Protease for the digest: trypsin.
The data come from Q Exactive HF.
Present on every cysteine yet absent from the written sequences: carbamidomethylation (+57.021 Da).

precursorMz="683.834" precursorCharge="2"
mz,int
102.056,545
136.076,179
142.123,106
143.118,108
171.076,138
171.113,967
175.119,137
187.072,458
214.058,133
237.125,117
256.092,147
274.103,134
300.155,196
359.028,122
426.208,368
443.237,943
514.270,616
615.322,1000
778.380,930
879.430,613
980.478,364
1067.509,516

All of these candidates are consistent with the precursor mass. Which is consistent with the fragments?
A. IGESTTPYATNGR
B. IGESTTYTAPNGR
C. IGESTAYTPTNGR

The answer is B, IGESTTYTAPNGR. Match counts for b and y ions: 7 for A, 10 for B and 6 for C.

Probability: 99%
Marked peaks: 102.056 imm(E), 136.076 imm(Y), 143.118 a2, 171.113 b2, 175.119 y1, 187.072 int. GE, 256.092 int. GES-H2O, 274.103 int. GES, 300.155 b3, 426.208 y4-NH3, 443.237 y4, 514.270 y5, 615.322 y6, 778.380 y7, 879.430 y8, 980.478 y9, 1067.509 y10